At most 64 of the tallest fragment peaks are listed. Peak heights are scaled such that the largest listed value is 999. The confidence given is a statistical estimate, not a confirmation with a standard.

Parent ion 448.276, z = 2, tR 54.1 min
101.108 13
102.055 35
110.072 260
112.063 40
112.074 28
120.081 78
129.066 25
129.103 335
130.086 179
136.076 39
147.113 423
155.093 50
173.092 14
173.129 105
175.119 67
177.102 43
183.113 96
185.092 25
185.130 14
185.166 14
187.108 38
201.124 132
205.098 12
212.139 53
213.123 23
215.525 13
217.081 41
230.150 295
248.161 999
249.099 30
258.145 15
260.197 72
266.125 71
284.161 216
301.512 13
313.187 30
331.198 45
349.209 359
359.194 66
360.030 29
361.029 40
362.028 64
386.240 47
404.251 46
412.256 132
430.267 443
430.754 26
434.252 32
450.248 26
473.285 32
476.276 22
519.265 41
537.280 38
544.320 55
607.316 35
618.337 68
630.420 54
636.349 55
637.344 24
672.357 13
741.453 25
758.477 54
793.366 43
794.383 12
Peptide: HQLASVLK
Estimated probability: 0.80
Close rivals: HQIIGSLK (confidence 0.05)
Another sequence also explains some of the peaks.
Precursor neutral mass: 894.537 Da
Peaks accounted for, assuming the first: {"147.11": "y1", "260.20": "y2", "630.42": "y6", "758.48": "y7", "266.13": "b2", "450.25": "b4", "537.28": "b5", "636.35": "b6", "129.10": "y1-H2O", "130.09": "y1-NH3", "741.45": "y7-NH3", "249.10": "b2-NH3", "519.27": "b5-H2O", "618.34": "b6-H2O", "258.15": "ASV internal", "313.19": "QLA internal", "101.11": "immonium K", "110.07": "immonium H"}

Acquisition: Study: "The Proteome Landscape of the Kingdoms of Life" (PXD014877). Automated in-StageTip (PreOmics iST) lysis, reduction and alkylation at 95 °C, trypsin/LysC digestion; eukaryotic peptides fractionated into 8 high-pH reversed-phase fractions; nanoLC on uPAC micropillar columns, label-free DDA on Q Exactive HF-X. The sample: organism: Gallus gallus; fraction: high-pH fraction 7. Digested with trypsin. The technique used to fragment the peptides was HCD.